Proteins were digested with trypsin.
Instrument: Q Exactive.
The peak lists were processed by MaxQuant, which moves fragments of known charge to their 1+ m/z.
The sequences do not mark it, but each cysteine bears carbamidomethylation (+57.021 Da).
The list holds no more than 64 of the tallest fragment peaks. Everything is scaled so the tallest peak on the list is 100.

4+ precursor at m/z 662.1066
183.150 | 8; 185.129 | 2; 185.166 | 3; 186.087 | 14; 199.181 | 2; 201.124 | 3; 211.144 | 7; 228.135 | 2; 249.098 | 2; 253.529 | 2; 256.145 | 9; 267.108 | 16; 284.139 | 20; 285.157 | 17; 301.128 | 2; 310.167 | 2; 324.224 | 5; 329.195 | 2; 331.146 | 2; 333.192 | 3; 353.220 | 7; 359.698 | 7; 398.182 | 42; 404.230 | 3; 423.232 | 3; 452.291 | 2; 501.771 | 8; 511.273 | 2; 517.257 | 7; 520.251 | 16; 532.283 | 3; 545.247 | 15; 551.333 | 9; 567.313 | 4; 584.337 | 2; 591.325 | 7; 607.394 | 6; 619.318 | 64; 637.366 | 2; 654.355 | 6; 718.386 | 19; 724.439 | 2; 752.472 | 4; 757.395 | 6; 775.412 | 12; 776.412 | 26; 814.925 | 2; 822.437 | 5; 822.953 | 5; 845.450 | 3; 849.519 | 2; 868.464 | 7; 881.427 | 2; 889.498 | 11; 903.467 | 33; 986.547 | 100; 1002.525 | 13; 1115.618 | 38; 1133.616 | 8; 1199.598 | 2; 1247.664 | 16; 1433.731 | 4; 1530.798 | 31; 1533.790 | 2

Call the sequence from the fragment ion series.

At charge 4+, a precursor m/z of 662.1066 gives a neutral mass of 2644.397 Da.

Stepping through the y ions from the C-terminus, beginning from water plus a proton (19.018):
y2 333.192: +314.174 = perhaps K + W (order unknown)
y3 404.230: +71.038 = A
y4 532.283: +128.053 = Q
y6 776.412: +244.129 = perhaps F + P, or L/I + M (order unknown)
y7 889.498: +113.086 = L/I
y8 986.547: +97.049 = P
y9 1133.616: +147.069 = F
y10 1247.664: +114.048 = N
y11 1433.731: +186.067 = W
y12 1530.798: +97.067 = P
From the last y ion up to MH+: 1114.61 = a stretch of undetermined residues

b-ion series, N-terminus onward, starting at 1.007 (a proton):
b2 267.108: +266.101 = perhaps E + H (order unknown)
b 520.251: +253.143 = perhaps P + R (order unknown)
b 619.318: +99.067 = V
b 718.386: +99.068 = V
b 775.412: +57.026 = G
b 903.467: +128.055 = Q
b 1002.525: +99.058 = V
b 1115.618: +113.093 = L/I

The steps fix [266.101][253.143]VVGQVLPWNFPL[244.129]QA[314.174], where a mass stands for residues that they leave open. L = Leu or Ile.

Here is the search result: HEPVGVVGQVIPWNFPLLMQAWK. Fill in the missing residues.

HE weighs 266.102, for the gap of 266.101.
PVG weighs 253.143, for the gap of 253.143.
LM weighs 244.125, for the gap of 244.129.
WK weighs 314.174, for the gap of 314.174.
Total: 2644.399 Da calculated, 2644.397 Da from the precursor.

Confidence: 0.99
Matched peaks:
- 333.192: y(2)
- 404.230: y(3)
- 532.283: y(4)
- 776.412: y(6)
- 889.498: y(7)
- 986.547: y(8)
- 1133.616: y(9)
- 567.313: y(9)++
- 1247.664: y(10)
- 1433.731: y(11)
- 1530.798: y(12)
- 822.437: y(13)++
- 267.108: b(2)
- 520.251: b(5)
- 619.318: b(6)
- 310.167: b(6)++
- 718.386: b(7)
- 359.698: b(7)++
- 775.412: b(8)
- 903.467: b(9)
- 1002.525: b(10)
- 501.771: b(10)++
- 1115.618: b(11)
- 249.098: b(2)-H2O
- 757.395: b(8)-H2O
- 591.325: a(6)
- 183.150: int. IP-CO
- 186.087: int. GQ
- 211.144: int. IP
- 228.135: int. QV
- 256.145: int. PW-CO
- 284.139: int. PW
- 285.157: int. VGQ
- 301.128: int. WN
- 331.146: int. MQA
- 353.220: int. PVGV
- 398.182: int. PWN
- 545.247: int. PWNF